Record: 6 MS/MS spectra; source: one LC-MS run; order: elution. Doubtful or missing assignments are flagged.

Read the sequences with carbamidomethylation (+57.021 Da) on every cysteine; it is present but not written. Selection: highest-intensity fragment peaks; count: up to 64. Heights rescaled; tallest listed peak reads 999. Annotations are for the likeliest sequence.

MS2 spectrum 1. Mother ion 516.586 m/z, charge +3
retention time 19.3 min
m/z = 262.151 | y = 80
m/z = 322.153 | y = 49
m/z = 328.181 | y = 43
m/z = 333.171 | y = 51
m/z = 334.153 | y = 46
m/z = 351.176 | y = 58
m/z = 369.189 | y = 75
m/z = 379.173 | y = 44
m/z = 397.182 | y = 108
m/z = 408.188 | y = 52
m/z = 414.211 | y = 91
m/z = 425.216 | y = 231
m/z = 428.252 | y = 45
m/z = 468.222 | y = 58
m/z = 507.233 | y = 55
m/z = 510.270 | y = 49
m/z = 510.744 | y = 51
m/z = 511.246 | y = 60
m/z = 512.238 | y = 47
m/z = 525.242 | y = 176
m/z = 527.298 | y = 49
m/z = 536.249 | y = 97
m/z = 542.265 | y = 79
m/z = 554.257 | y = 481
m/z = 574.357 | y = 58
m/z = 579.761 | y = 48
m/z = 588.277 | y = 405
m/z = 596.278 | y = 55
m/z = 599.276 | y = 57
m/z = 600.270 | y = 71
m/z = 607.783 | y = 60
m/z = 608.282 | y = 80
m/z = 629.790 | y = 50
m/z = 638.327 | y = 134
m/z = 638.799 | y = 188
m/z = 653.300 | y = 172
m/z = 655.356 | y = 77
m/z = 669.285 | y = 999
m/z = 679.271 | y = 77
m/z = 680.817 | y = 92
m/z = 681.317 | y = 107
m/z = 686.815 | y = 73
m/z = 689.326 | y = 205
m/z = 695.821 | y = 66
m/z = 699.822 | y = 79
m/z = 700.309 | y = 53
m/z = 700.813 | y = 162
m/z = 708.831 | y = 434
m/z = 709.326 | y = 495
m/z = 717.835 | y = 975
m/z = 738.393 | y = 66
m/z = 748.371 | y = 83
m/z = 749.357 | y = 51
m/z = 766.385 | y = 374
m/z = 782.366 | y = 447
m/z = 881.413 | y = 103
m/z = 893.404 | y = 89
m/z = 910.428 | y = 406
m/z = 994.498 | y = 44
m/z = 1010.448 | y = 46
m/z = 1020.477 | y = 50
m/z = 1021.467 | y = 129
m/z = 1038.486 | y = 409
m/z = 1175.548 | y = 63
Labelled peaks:
262.151	y2
425.216	y3
554.257	y4
669.285	y5
782.366	y6
910.428	y7
1038.486	y8
1175.548	y9
588.277	y9^2
638.799	y10^2
689.326	y11^2
717.835	y12^2
510.270	b5
638.327	b6
766.385	b7
994.498	b9
408.188	y3-17
536.249	y4-18
893.404	y7-17
1020.477	y8-18
1021.467	y8-17
510.744	y8-18^2
579.761	y9-17^2
629.790	y10-18^2
680.817	y11-17^2
708.831	y12-18^2
709.326	y12-17^2
748.371	b7-18
749.357	b7-17
738.393	a7
397.182	internal GTTH
468.222	internal TTHQ
511.246	y8-18^2 iso1
681.317	y11-17^2 iso1
Match: LGTTHQQIDEYSR
Confidence: almost certain
Elemental formula: C65H102N20O24; Calculated mass: 1546.7376 Da; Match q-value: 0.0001

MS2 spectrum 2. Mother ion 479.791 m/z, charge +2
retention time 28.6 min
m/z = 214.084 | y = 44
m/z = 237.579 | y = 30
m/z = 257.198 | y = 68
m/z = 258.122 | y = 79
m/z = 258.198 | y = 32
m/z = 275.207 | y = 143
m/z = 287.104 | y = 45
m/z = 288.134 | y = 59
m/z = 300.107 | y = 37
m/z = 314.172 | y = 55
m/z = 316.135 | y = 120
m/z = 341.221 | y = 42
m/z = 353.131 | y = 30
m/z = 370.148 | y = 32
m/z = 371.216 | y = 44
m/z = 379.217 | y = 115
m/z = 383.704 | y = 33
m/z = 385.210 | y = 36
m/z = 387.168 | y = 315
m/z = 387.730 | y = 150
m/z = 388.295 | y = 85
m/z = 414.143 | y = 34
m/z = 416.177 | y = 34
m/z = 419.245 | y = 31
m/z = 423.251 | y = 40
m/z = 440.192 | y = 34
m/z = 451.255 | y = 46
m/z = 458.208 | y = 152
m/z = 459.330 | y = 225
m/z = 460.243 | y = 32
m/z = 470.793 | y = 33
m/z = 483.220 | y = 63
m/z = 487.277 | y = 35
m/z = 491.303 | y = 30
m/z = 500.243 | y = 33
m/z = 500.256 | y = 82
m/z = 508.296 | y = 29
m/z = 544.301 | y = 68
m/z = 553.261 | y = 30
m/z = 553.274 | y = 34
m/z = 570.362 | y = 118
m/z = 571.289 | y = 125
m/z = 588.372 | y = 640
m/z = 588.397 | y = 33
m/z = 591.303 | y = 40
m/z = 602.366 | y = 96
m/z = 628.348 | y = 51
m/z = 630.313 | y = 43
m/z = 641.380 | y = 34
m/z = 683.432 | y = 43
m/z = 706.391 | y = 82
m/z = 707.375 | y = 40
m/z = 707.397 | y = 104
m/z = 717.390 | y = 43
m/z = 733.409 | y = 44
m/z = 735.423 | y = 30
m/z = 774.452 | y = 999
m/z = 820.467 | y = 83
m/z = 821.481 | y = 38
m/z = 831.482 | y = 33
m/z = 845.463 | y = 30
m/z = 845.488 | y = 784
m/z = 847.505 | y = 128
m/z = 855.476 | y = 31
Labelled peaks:
275.207	y2
388.295	y3
459.330	y4
588.372	y5
774.452	y6
387.730	y6^2
845.488	y7
423.251	y7^2
500.256	b4
571.289	b5
257.198	y2-18
570.362	y5-18
379.217	y6-17^2
553.274	b5-18
258.122	internal AW
314.172	internal EAL
387.168	internal AWE
458.208	internal AWEA
Match: LAWEALKK
Confidence: about even
Other contenders: IAWEALKK (about even)

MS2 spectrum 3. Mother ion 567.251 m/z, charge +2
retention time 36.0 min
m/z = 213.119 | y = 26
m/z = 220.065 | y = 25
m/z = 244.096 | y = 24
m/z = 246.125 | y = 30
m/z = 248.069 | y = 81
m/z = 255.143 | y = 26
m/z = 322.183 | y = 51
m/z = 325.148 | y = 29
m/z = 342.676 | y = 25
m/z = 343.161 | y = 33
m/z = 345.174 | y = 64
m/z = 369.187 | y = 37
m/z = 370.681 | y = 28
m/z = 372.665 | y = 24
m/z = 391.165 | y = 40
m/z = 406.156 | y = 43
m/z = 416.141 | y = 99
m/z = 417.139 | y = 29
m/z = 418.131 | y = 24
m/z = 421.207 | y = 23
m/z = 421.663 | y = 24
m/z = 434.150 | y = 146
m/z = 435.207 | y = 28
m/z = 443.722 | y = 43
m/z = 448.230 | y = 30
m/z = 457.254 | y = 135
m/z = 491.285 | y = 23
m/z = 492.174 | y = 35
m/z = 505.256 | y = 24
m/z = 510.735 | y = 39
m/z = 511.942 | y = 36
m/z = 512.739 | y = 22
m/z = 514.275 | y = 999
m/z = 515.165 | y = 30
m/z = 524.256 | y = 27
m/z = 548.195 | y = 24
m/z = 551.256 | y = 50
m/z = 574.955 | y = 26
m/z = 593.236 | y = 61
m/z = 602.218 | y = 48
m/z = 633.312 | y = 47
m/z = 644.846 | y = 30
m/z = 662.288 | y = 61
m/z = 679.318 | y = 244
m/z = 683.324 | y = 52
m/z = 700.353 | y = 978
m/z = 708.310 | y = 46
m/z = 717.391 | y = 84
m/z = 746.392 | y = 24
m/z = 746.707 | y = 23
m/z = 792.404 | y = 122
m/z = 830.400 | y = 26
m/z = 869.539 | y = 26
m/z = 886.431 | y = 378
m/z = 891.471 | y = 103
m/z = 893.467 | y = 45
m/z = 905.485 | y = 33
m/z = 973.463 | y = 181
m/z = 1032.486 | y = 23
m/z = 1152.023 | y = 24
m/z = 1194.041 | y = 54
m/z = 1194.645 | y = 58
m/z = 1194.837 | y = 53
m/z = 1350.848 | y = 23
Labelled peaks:
457.254	y4
514.275	y5
700.353	y6
886.431	y7
443.722	y7^2
973.463	y8
248.069	b2
434.150	b3
255.143	y2-17
369.187	y3-17
683.324	y6-17
435.207	y7-17^2
416.141	b3-18
602.218	b4-18
406.156	a3
Match: CSWWGANPR
Confidence: almost certain
Elemental formula: C50H68N16O13S; Calculated mass: 1132.4872 Da; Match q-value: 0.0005

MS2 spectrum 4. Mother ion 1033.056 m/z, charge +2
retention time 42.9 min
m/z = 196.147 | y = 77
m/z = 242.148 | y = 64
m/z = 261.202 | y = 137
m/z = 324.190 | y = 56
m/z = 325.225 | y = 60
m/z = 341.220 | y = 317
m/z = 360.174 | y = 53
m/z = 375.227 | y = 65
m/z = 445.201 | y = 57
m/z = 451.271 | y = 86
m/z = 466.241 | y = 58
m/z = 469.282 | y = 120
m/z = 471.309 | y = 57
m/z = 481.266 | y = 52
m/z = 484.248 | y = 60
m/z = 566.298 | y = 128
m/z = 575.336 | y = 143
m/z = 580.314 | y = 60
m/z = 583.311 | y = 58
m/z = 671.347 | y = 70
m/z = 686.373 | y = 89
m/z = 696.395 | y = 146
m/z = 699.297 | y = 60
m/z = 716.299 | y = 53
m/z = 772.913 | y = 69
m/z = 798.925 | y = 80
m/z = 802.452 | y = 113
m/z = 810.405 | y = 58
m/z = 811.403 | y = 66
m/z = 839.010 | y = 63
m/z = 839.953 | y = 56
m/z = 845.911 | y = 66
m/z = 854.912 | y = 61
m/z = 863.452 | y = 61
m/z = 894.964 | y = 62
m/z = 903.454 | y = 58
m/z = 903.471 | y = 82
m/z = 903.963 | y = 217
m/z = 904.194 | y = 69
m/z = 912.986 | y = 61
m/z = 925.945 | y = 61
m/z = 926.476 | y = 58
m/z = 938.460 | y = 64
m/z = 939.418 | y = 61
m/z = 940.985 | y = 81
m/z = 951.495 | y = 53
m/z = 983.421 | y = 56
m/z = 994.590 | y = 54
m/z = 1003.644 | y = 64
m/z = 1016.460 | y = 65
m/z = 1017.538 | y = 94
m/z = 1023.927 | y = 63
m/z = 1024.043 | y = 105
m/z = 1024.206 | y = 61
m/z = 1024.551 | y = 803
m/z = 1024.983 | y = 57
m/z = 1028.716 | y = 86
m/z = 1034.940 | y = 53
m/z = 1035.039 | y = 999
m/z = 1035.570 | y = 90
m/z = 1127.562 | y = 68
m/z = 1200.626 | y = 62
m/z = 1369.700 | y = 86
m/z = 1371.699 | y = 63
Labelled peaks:
375.227	y3
575.336	y5
1369.700	y12
798.925	y14^2
242.148	b2
341.220	b3
469.282	b4
583.311	b5
696.395	b6
903.454	b16^2
686.373	y6-18
903.471	y16-18^2
903.963	y16-17^2
324.190	b3-17
451.271	b4-18
566.298	b5-17
894.964	b16-17^2
951.495	b17-17^2
1024.043	precursor-18^2
1024.551	precursor-17^2
Match: QIVQNLPNSNRPESIDIK
Confidence: highly likely
Elemental formula: C88H149N27O30; Calculated mass: 2064.0964 Da; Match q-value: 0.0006

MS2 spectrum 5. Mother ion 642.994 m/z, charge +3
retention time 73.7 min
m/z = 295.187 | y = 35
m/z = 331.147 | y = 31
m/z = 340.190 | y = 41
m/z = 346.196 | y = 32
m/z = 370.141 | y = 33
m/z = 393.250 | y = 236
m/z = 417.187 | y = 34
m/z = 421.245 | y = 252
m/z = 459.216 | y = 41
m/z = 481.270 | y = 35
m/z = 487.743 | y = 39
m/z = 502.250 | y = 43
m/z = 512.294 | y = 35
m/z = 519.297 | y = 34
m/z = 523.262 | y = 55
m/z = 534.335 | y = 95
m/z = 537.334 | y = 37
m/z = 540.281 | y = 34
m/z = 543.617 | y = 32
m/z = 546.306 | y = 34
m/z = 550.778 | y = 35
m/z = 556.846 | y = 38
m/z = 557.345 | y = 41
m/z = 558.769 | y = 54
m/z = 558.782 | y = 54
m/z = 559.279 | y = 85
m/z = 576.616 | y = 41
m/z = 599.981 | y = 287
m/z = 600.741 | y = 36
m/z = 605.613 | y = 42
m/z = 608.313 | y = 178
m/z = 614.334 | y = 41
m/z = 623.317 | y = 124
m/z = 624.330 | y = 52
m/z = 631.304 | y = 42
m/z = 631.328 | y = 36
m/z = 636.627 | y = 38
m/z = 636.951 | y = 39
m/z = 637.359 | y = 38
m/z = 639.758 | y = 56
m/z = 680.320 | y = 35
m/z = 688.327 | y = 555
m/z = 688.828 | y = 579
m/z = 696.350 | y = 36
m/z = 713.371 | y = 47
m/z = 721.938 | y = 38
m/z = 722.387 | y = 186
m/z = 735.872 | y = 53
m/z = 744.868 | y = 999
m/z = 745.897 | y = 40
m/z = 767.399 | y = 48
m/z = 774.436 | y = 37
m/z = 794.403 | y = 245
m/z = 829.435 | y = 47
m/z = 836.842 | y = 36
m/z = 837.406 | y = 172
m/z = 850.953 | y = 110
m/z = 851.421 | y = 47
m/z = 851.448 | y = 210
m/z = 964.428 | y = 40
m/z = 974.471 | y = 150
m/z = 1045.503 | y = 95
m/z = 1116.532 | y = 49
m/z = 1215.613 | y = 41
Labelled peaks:
623.317	y5
722.387	y6
837.406	y7
974.471	y8
487.743	y8^2
1045.503	y9
523.262	y9^2
1116.532	y10
558.769	y10^2
1215.613	y11
608.313	y11^2
688.327	y12^2
744.868	y13^2
794.403	y14^2
850.953	y15^2
599.981	y16^3
340.190	b3
735.872	y13-18^2
421.245	b4-18
534.335	b5-18
331.147	internal CVA
688.828	y12^2 iso1
851.448	y15^2 iso1
Match: EPLVLCVAAHDVGEYVR
Confidence: almost certain
Elemental formula: C85H135N23O26S; Calculated mass: 1925.9669 Da; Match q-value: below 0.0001

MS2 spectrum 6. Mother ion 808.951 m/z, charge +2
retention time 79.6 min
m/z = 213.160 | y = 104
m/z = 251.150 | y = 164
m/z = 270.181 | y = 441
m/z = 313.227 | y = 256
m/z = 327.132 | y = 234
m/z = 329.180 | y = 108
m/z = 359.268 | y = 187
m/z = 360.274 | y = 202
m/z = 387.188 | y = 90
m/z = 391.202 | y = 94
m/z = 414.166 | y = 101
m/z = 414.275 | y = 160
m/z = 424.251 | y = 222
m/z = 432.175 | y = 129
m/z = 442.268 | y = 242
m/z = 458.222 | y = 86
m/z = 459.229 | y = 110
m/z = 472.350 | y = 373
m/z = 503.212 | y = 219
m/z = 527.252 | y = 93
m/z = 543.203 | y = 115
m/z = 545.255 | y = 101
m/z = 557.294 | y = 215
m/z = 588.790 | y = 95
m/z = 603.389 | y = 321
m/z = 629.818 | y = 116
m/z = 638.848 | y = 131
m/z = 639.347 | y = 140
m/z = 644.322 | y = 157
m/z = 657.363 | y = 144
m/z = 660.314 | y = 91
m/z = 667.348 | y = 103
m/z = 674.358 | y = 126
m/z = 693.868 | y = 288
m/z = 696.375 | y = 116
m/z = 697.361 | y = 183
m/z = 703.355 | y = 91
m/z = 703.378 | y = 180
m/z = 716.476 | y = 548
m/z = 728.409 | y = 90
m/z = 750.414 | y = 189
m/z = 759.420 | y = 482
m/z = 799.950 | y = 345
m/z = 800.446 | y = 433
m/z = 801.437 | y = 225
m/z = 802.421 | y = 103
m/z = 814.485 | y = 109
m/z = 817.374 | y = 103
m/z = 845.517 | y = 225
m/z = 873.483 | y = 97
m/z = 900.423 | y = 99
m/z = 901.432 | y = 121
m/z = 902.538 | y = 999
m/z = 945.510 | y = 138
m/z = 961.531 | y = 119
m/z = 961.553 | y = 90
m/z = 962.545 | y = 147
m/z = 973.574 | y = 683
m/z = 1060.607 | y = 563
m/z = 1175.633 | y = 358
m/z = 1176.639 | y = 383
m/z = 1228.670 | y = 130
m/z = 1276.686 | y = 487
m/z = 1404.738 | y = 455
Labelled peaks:
359.268	y3
472.350	y4
603.389	y5
716.476	y6
845.517	y7
902.538	y8
973.574	y9
1060.607	y10
1175.633	y11
1276.686	y12
638.848	y12^2
674.358	y13^2
1404.738	y14
759.420	y15^2
213.160	b2
270.181	b3
442.268	b5
557.294	b6
644.322	b7
901.432	b10
693.868	y14-18^2
750.414	y15-18^2
424.251	b5-18
799.950	precursor-18^2
800.446	precursor-17^2
639.347	y12^2 iso1
1176.639	y11 iso1
Match: VLGATDSAGELMLLVK
Confidence: almost certain
Elemental formula: C71H125N17O23S; Calculated mass: 1615.8855 Da; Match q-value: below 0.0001

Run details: The sample comes from Adineta vaga. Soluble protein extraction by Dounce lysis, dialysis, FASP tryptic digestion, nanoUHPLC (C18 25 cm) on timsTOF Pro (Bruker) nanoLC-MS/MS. The sample: material: whole animal soluble protein extract. The protease used was trypsin. Data were collected on timsTOF Pro.